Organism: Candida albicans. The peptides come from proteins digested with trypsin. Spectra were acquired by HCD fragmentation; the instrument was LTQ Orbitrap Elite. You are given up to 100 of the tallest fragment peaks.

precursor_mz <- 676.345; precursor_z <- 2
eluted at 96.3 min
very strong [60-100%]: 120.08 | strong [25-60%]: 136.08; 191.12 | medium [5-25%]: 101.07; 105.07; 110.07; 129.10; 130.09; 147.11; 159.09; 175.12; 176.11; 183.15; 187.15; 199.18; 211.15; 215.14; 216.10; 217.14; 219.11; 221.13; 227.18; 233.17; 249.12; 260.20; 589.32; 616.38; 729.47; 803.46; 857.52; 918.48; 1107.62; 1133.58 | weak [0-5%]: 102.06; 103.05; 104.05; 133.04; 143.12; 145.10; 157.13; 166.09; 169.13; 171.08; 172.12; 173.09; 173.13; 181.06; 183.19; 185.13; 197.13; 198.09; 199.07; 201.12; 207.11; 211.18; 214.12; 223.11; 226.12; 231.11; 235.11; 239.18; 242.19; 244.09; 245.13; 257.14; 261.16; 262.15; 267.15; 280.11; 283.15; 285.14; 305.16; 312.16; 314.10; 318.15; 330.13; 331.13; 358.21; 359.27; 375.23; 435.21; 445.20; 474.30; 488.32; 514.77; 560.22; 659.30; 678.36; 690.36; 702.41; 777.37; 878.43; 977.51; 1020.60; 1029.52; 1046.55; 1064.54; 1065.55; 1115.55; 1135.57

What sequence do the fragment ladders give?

Taking the precursor at m/z 676.345 with its charge of 2+, we get a neutral mass of 1350.675 Da.

Series: y; read from: C-terminus; start: water plus a proton (19.018):
y1 147.11: +128.09 = K
y2 260.20: +113.09 = L/I
y3 359.27: +99.07 = V
y4 474.30: +115.03 = D
y5 589.32: +115.02 = D
y6 702.41: +113.09 = L/I
y7 803.46: +101.05 = T
y8 918.48: +115.02 = D
y9 1046.55: +128.07 = Q
y10 1133.58: +87.03 = S
MH+ minus the last y ion: 218.10 = a gap that could be A + F

Combined: <218.10>SQDTLDDVLK. These steps give only the mass of each gap. Leu and Ile weigh the same, so both are written L.

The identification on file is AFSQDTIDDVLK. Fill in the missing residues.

AF accounts for the 218.10 gap (calc. 218.106).
Peptide mass: 1350.667 Da (calculated).

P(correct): 0.99
Peaks accounted for: 101.07 -> Q immonium, 120.08 -> F immonium, 129.10 -> y1-H2O, 130.09 -> y1-NH3, 147.11 -> y1, 191.12 -> a2, 219.11 -> b2, 242.19 -> y2-H2O, 260.20 -> y2, 330.13 -> int DDV, 331.13 -> int SQD, 359.27 -> y3, 474.30 -> y4, 514.77 -> y9-H2O++, 589.32 -> y5, 702.41 -> y6, 803.46 -> y7, 918.48 -> y8, 1029.52 -> y9-NH3, 1046.55 -> y9, 1133.58 -> y10